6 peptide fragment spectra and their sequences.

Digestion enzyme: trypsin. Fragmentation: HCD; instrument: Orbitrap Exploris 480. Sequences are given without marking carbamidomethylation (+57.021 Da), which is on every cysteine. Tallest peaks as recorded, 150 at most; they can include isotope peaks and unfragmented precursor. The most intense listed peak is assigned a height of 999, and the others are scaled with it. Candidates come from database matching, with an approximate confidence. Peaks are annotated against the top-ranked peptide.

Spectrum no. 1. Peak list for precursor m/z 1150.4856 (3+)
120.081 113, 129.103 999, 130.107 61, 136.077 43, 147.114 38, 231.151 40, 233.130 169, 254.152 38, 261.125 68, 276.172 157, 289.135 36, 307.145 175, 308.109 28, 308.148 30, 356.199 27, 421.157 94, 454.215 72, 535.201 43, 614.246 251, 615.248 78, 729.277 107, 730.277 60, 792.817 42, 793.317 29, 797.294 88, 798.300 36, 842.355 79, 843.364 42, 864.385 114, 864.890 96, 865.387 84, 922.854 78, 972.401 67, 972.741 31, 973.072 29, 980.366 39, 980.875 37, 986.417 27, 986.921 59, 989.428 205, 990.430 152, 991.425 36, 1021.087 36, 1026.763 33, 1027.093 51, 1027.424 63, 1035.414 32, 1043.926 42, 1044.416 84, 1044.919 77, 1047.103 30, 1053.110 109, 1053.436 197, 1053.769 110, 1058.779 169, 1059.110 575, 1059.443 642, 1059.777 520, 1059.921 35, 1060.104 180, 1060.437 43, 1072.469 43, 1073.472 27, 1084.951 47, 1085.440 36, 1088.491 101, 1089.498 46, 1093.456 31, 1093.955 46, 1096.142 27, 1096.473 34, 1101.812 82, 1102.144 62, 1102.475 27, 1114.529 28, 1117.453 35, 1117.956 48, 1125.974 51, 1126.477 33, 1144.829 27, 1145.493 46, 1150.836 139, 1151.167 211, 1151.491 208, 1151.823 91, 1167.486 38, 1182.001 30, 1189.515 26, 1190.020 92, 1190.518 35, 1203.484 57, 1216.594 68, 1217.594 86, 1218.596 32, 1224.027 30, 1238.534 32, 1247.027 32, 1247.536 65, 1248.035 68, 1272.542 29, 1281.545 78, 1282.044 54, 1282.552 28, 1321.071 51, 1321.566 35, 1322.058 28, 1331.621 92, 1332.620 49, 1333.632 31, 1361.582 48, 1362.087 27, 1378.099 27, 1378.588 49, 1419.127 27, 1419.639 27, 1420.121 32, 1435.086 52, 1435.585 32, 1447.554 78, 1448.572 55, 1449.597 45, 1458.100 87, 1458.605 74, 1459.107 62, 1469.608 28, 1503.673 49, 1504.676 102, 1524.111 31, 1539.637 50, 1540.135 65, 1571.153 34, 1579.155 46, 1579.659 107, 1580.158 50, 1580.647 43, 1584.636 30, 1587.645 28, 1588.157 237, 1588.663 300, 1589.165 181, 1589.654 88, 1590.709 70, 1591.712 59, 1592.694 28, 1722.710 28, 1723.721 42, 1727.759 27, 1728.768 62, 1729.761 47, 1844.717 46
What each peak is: 147.114 -> y1 +K, 307.145 -> y2 +C, 454.215 -> y3 +F, 614.246 -> y4 +C, 729.277 -> y5 +D, 842.355 -> y6 +L, 989.428 -> y7 +F, 1088.491 -> y8 +V, 1216.594 -> y9 +K, 1331.621 -> y10 +D, 1503.673 -> y12 +GD, 1590.709 -> y13 +S, 1727.759 -> y14 +H, 864.385 -> y14²⁺, 986.417 -> y16²⁺ +ED, 1043.926 -> y17²⁺ +D, 1189.515 -> y19²⁺ +KY, 1247.027 -> y20²⁺ +D, 1587.645 -> y25²⁺, 1058.779 -> y25³⁺, 276.172 -> b2 +FK, 1072.469 -> b8, 1722.710 -> b13, 1117.453 -> b18²⁺, 129.103 -> y1-H2O, 289.135 -> y2-H2O, 972.401 -> y7-NH3, 1035.414 -> y17-NH3²⁺, 356.199 -> b3-NH3, 1144.829 -> precursor-NH3³⁺, 421.157 -> internal-PYC, 535.201 -> internal-PYCN, 797.294 -> internal-PYCNFD, 120.081 -> imm. F, 136.077 -> imm. Y, 130.107 -> y1-H2O M+1, 308.148 -> y2 M+1, 615.248 -> y4 M+1, 730.277 -> y5 M+1, 798.300 -> internal-PYCNFD M+1, 843.364 -> y6 M+1, 864.890 -> y14²⁺ M+1, 865.387 -> y14²⁺ M+2, 986.921 -> y16²⁺ M+1, 990.430 -> y7 M+1, 991.425 -> y7 M+2, 1059.110 -> y25³⁺ M+1, 1059.443 -> y25³⁺ M+2, 1059.777 -> y25³⁺ M+3, 1073.472 -> b8 M+1, 1089.498 -> y8 M+1, 1117.956 -> b18²⁺ M+1, 1217.594 -> y9 M+1, 1218.596 -> y9 M+2, 1247.536 -> y20²⁺ M+1, 1248.035 -> y20²⁺ M+2, 1332.620 -> y10 M+1, 1333.632 -> y10 M+2, 1591.712 -> y13 M+1, 1723.721 -> b13 M+1
Top candidate: FKPYCNFDKYDEDHSGDDKVFLDCFCK
Match probability: 99%
Alternative assignments: -

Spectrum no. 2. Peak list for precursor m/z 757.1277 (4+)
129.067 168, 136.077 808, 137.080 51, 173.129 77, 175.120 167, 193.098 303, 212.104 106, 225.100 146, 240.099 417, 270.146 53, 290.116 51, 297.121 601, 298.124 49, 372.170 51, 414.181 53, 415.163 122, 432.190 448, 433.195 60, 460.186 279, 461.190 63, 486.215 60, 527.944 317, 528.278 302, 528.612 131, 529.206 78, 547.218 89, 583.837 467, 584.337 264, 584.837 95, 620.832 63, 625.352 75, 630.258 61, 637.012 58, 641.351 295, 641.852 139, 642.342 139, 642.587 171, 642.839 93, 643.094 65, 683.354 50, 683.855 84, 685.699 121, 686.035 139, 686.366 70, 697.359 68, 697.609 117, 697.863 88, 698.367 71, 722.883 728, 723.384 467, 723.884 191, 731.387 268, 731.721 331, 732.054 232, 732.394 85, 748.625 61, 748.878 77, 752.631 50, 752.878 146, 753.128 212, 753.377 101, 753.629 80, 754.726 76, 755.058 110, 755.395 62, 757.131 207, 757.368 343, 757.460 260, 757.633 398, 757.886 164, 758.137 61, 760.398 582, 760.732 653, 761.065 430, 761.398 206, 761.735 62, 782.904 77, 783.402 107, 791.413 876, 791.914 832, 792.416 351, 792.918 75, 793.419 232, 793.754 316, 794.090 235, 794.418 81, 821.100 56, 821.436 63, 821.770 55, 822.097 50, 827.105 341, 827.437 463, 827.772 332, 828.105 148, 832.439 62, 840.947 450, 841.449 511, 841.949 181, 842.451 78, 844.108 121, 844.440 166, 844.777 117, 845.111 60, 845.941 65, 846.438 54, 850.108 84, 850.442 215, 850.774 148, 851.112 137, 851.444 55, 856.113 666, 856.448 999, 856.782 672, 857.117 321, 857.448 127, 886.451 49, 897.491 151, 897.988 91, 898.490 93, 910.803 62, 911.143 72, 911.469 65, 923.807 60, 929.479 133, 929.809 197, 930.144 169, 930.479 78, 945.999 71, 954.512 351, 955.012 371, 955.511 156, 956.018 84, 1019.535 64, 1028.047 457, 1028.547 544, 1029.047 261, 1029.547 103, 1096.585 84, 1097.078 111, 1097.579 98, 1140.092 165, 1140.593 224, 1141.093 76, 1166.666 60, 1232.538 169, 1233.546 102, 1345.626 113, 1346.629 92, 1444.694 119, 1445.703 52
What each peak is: 175.120 -> y1 +R, 1166.666 -> y10, 583.837 -> y10²⁺, 641.351 -> y11²⁺ +D, 722.883 -> y12²⁺ +Y, 791.413 -> y13²⁺ +H, 527.944 -> y13³⁺, 840.947 -> y14²⁺ +V, 897.491 -> y15²⁺ +I, 954.512 -> y16²⁺ +N, 1028.047 -> y17²⁺ +F, 685.699 -> y17³⁺, 1096.585 -> y18²⁺ +H, 731.387 -> y18³⁺, 1140.092 -> y19²⁺ +S, 760.398 -> y19³⁺, 827.105 -> y21³⁺ +TV, 856.113 -> y22³⁺ +S, 929.479 -> y24³⁺ +GY, 697.359 -> y24⁴⁺, 240.099 -> b2 +[Gln->pyro-Glu]-QQ, 297.121 -> b3 +G, 460.186 -> b4 +Y, 547.218 -> b5 +S, 486.215 -> b9²⁺, 1232.538 -> b11 +FN, 1345.626 -> b12 +I, 1444.694 -> b13 +V, 782.904 -> y13-NH3²⁺, 832.439 -> y14-NH3²⁺, 945.999 -> y16-NH3²⁺, 1019.535 -> y17-NH3²⁺, 529.206 -> b5-H2O, 630.258 -> b6-H2O, 212.104 -> a2, 432.190 -> a4, 752.631 -> precursor-H2O⁴⁺, 752.878 -> precursor-NH3⁴⁺, 757.131 -> precursor⁴⁺, 225.100 -> internal-SH, 372.170 -> internal-SHF, 136.077 -> imm. Y, 137.080 -> imm. Y M+1, 298.124 -> b3 M+1, 433.195 -> a4 M+1, 461.190 -> b4 M+1, 528.278 -> y13³⁺ M+1, 528.612 -> y13³⁺ M+2, 584.337 -> y10²⁺ M+1, 584.837 -> y10²⁺ M+2, 641.852 -> y11²⁺ M+1, 686.035 -> y17³⁺ M+1, 686.366 -> y17³⁺ M+2, 697.609 -> y24⁴⁺ M+1, 697.863 -> y24⁴⁺ M+2, 723.384 -> y12²⁺ M+1, 723.884 -> y12²⁺ M+2, 731.721 -> y18³⁺ M+1, 732.054 -> y18³⁺ M+2, 732.394 -> y18³⁺ M+3, 753.128 -> precursor-NH3⁴⁺ M+1, 753.377 -> precursor-NH3⁴⁺ M+2, 753.629 -> precursor-NH3⁴⁺ M+3, 760.732 -> y19³⁺ M+1, 761.065 -> y19³⁺ M+2, 761.398 -> y19³⁺ M+3, 783.402 -> y13-NH3²⁺ M+1, 791.914 -> y13²⁺ M+1, 792.416 -> y13²⁺ M+2, 792.918 -> y13²⁺ M+3, 827.437 -> y21³⁺ M+1, 827.772 -> y21³⁺ M+2, 828.105 -> y21³⁺ M+3, 841.449 -> y14²⁺ M+1, 841.949 -> y14²⁺ M+2, 842.451 -> y14²⁺ M+3, 856.448 -> y22³⁺ M+1, 856.782 -> y22³⁺ M+2, 857.117 -> y22³⁺ M+3, 897.988 -> y15²⁺ M+1, 898.490 -> y15²⁺ M+2, 929.809 -> y24³⁺ M+1, 930.144 -> y24³⁺ M+2, 930.479 -> y24³⁺ M+3, 955.012 -> y16²⁺ M+1, 955.511 -> y16²⁺ M+2, 956.018 -> y16²⁺ M+3, 1028.547 -> y17²⁺ M+1, 1029.047 -> y17²⁺ M+2, 1029.547 -> y17²⁺ M+3, 1097.078 -> y18²⁺ M+1, 1097.579 -> y18²⁺ M+2, 1140.593 -> y19²⁺ M+1, 1141.093 -> y19²⁺ M+2, 1233.546 -> b11 M+1, 1346.629 -> b12 M+1, 1445.703 -> b13 M+1
Top candidate: [Gln->pyro-Glu]-QQGYSTVSHFNIVHYDCHLAAVRLAR
Match probability: 99%
Alternative assignments: -

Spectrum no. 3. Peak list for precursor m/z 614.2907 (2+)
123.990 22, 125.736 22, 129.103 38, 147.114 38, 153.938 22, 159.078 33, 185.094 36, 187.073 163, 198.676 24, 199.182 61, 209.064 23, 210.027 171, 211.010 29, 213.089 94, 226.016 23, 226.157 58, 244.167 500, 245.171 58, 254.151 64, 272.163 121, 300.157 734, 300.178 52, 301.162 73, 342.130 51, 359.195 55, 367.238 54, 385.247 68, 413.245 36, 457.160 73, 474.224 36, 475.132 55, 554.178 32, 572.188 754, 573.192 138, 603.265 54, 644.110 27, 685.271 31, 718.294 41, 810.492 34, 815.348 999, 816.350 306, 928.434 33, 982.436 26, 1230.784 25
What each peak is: 147.114 -> y1 +K, 244.167 -> y2 +P, 359.195 -> y3 +D, 474.224 -> y4 +D, 603.265 -> y5 +E, 718.294 -> y6 +D, 815.348 -> y7 +P, 928.434 -> y8 +I, 187.073 -> b2 +AD, 300.157 -> b3 +L, 413.245 -> b4 +I, 129.103 -> y1-H2O, 226.157 -> y2-H2O, 159.078 -> a2, 272.163 -> a3, 385.247 -> a4, 185.094 -> internal-PD-CO, 213.089 -> internal-PD, 342.130 -> internal-PDE, 457.160 -> internal-PDED, 475.132 -> internal-DEDD, 572.188 -> internal-PDEDD, 245.171 -> y2 M+1, 301.162 -> b3 M+1, 573.192 -> internal-PDEDD M+1, 816.350 -> y7 M+1
Top candidate: ADLIPDEDDPK
Match probability: 99%
Alternative assignments: -

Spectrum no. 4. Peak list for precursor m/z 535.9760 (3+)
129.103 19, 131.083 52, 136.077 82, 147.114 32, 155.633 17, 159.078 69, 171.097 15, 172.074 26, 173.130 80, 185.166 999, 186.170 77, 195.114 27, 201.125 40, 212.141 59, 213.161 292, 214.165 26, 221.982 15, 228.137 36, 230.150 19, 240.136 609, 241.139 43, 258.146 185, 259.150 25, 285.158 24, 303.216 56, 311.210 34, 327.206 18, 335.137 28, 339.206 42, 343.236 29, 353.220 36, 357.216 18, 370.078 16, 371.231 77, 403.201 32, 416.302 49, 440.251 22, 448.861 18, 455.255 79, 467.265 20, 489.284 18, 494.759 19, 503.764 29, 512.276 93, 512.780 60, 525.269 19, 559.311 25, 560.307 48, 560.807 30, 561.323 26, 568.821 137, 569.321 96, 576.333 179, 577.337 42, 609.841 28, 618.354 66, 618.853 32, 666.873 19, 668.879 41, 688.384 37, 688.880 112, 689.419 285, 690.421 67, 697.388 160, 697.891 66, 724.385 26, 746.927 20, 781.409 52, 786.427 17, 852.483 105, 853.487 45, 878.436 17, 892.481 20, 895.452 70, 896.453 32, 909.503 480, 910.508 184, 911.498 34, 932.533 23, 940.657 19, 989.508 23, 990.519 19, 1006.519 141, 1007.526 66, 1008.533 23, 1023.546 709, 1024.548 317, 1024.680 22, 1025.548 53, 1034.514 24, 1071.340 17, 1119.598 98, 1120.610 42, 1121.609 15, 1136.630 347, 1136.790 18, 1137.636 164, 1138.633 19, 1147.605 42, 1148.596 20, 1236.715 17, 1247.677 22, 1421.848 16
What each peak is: 147.114 -> y1 +K, 303.216 -> y2 +R, 416.302 -> y3 +L, 576.333 -> y4 +C, 689.419 -> y5 +L, 852.483 -> y6 +Y, 909.503 -> y7 +G, 455.255 -> y7²⁺, 1023.546 -> y8 +N, 512.276 -> y8²⁺, 1136.630 -> y9 +L, 568.821 -> y9²⁺, 618.354 -> y10²⁺ +V, 668.879 -> y11²⁺ +T, 697.388 -> y12²⁺ +G, 746.927 -> y13²⁺ +V, 213.161 -> b2 +LV, 371.231 -> b4 +GT, 129.103 -> y1-H2O, 559.311 -> y4-NH3, 892.481 -> y7-NH3, 1006.519 -> y8-NH3, 503.764 -> y8-NH3²⁺, 1119.598 -> y9-NH3, 560.307 -> y9-NH3²⁺, 609.841 -> y10-NH3²⁺, 688.384 -> y12-H2O²⁺, 688.880 -> y12-NH3²⁺, 353.220 -> b4-H2O, 185.166 -> a2, 343.236 -> a4, 131.083 -> internal-GT-CO, 159.078 -> internal-GT, 172.074 -> internal-NG, 173.130 -> internal-TV-CO, 201.125 -> internal-TV, 228.137 -> internal-LN, 240.136 -> internal-VGT-H2O, 258.146 -> internal-VGT, 285.158 -> internal-LNG, 327.206 -> internal-VLN, 335.137 -> internal-NGY, 357.216 -> internal-VGTV, 136.077 -> imm. Y, 186.170 -> a2 M+1, 214.165 -> b2 M+1, 241.139 -> internal-VGT-H2O M+1, 259.150 -> internal-VGT M+1, 512.780 -> y8²⁺ M+1, 560.807 -> y9-NH3²⁺ M+1, 569.321 -> y9²⁺ M+1, 577.337 -> y4 M+1, 618.853 -> y10²⁺ M+1, 690.421 -> y5 M+1, 697.891 -> y12²⁺ M+1, 853.487 -> y6 M+1, 910.508 -> y7 M+1, 1007.526 -> y8-NH3 M+1, 1008.533 -> y8-NH3 M+2, 1024.548 -> y8 M+1, 1025.548 -> y8 M+2, 1120.610 -> y9-NH3 M+1, 1121.609 -> y9-NH3 M+2, 1137.636 -> y9 M+1, 1138.633 -> y9 M+2
Top candidate: LVGTVLNGYLCLRK
Match probability: 99%
Alternative assignments: -

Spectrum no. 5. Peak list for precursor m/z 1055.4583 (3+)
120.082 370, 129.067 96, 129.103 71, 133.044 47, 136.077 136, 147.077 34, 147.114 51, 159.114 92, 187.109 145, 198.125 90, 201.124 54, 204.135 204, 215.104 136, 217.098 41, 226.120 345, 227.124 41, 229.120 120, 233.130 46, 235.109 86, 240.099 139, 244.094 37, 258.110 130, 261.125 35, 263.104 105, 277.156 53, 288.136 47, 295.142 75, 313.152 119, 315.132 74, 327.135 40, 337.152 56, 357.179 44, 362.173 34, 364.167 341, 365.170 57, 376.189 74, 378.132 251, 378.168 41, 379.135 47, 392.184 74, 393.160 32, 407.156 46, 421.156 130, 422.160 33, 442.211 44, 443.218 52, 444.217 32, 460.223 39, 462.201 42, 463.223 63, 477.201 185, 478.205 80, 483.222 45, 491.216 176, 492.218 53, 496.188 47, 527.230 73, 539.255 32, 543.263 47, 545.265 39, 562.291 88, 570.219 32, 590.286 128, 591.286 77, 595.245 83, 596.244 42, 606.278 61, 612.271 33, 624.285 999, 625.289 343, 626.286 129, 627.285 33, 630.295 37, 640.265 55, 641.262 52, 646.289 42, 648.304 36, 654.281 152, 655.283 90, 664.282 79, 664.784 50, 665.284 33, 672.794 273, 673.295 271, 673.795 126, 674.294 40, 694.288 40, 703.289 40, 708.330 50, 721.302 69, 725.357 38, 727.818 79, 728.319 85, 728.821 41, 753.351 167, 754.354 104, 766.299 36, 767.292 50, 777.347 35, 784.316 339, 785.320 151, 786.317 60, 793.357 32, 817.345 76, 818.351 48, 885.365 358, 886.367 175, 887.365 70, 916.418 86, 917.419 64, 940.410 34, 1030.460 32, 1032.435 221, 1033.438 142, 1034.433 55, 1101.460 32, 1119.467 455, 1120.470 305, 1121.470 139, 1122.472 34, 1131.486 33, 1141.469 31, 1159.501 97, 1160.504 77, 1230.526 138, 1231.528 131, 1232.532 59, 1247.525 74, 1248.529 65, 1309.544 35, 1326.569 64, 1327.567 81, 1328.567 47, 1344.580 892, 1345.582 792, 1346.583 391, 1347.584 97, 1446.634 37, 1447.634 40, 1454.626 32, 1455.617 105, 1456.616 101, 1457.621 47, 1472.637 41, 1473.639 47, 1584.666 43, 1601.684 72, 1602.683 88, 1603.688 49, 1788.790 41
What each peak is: 147.114 -> y1 +K, 204.135 -> y2 +G, 364.167 -> y3 +C, 527.230 -> y4 +Y, 624.285 -> y5 +P, 784.316 -> y6 +C, 885.365 -> y7 +T, 1032.435 -> y8 +F, 1119.467 -> y9 +S, 1247.525 -> y10 +Q, 1344.580 -> y11 +P, 672.794 -> y11²⁺, 1472.637 -> y12 +Q, 1601.684 -> y13 +E, 215.104 -> b2 +VD, 362.173 -> b3 +F, 477.201 -> b4 +D, 590.286 -> b5 +L, 753.351 -> b6 +Y, 916.418 -> b7 +Y, 1030.460 -> b9 +GG, 1159.501 -> b10 +E, 129.103 -> y1-H2O, 767.292 -> y6-NH3, 1101.460 -> y9-H2O, 1326.569 -> y11-H2O, 664.282 -> y11-NH3²⁺, 1454.626 -> y12-H2O, 1455.617 -> y12-NH3, 727.818 -> y12-H2O²⁺, 1584.666 -> y13-NH3, 1446.634 -> b13-H2O, 187.109 -> a2, 562.291 -> a5, 725.357 -> a6, 198.125 -> internal-QP-CO, 201.124 -> internal-DL-CO, 217.098 -> internal-FS-H2O, 226.120 -> internal-QP, 229.120 -> internal-DL, 233.130 -> internal-PY-CO, 235.109 -> internal-FS, 240.099 -> internal-EQ-H2O, 244.094 -> internal-GGE, 258.110 -> internal-EQ, 261.125 -> internal-PY, 263.104 -> internal-DF, 277.156 -> internal-LY, 295.142 -> internal-PQS-H2O, 313.152 -> internal-PQS, 315.132 -> internal-GGEA, 327.135 -> internal-YY, 357.179 -> internal-VEQ, 376.189 -> internal-FDL, 378.132 -> internal-DFD, 392.184 -> internal-DLY, 407.156 -> internal-YGGE, 421.156 -> internal-CPY, 460.223 -> internal-PQSF, 463.223 -> internal-FSVE, 483.222 -> internal-EQPQ, 491.216 -> internal-DFDL, 496.188 -> internal-SFTC, 539.255 -> internal-FDLY, 721.302 -> internal-PQSFTC, 120.082 -> imm. F, 133.044 -> imm. C(cam), 136.077 -> imm. Y, 227.124 -> internal-QP M+1, 365.170 -> y3 M+1, 379.135 -> internal-DFD M+1, 422.160 -> internal-CPY M+1, 478.205 -> b4 M+1, 492.218 -> internal-DFDL M+1, 591.286 -> b5 M+1, 625.289 -> y5 M+1, 626.286 -> y5 M+2, 627.285 -> y5 M+3, 664.784 -> y11-NH3²⁺ M+1, 665.284 -> y11-NH3²⁺ M+2, 673.295 -> y11²⁺ M+1, 673.795 -> y11²⁺ M+2, 674.294 -> y11²⁺ M+3, 728.319 -> y12-H2O²⁺ M+1, 728.821 -> y12-H2O²⁺ M+2, 754.354 -> b6 M+1, 785.320 -> y6 M+1, 786.317 -> y6 M+2, 886.367 -> y7 M+1, 887.365 -> y7 M+2, 917.419 -> b7 M+1, 1033.438 -> y8 M+1, 1034.433 -> y8 M+2, 1120.470 -> y9 M+1, 1121.470 -> y9 M+2, 1122.472 -> y9 M+3, 1160.504 -> b10 M+1, 1248.529 -> y10 M+1, 1327.567 -> y11-H2O M+1, 1328.567 -> y11-H2O M+2, 1345.582 -> y11 M+1, 1346.583 -> y11 M+2, 1347.584 -> y11 M+3, 1447.634 -> b13-H2O M+1, 1456.616 -> y12-NH3 M+1, 1457.621 -> y12-NH3 M+2, 1473.639 -> y12 M+1, 1602.683 -> y13 M+1, 1603.688 -> y13 M+2
Top candidate: VDFDLYYGGEAFSVEQPQSFTCPYCGK
Match probability: 99%
Alternative assignments: -

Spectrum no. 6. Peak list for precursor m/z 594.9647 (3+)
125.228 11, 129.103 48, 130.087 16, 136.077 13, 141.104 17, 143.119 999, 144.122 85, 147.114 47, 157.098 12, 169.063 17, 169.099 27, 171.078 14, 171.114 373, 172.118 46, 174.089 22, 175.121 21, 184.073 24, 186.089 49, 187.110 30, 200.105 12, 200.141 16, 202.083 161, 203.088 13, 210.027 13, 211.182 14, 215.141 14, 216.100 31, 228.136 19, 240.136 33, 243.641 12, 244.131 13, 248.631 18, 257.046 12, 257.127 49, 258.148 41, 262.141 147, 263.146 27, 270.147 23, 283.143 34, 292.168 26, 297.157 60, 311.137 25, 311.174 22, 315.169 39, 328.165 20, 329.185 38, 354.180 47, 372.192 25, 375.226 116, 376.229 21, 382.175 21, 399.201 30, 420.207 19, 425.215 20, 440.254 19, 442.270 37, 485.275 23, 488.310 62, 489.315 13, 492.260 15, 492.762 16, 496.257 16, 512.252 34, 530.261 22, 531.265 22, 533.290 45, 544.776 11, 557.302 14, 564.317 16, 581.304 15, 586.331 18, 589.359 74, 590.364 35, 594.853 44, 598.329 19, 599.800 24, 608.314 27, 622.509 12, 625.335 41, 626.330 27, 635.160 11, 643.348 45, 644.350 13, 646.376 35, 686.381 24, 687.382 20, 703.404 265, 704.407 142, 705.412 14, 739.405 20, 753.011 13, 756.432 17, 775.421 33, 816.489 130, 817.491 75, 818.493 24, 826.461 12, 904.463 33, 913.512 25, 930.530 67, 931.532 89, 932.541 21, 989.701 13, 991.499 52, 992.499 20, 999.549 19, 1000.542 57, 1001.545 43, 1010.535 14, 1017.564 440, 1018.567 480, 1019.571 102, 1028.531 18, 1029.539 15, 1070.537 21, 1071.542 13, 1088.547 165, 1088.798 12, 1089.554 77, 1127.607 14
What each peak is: 175.121 -> y1 +R, 420.207 -> y3 +NM, 533.290 -> y4 +I, 646.376 -> y5 +L, 775.421 -> y6 +E, 904.463 -> y7 +E, 991.499 -> y8 +S, 1088.547 -> y9 +P, 544.776 -> y9²⁺, 186.089 -> b2 +AN, 257.127 -> b3 +A, 328.165 -> b4 +A, 399.201 -> b5 +A, 496.257 -> b6 +P, 1070.537 -> y9-H2O, 599.800 -> y10-H2O²⁺, 169.063 -> b2-NH3, 311.137 -> b4-NH3, 382.175 -> b5-NH3, 992.499 -> y8 M+1, 1071.542 -> y9-H2O M+1, 1089.554 -> y9 M+1
Top candidate: ANAAAPAQPSEELINMR
Match probability: 90%
Alternative assignments: -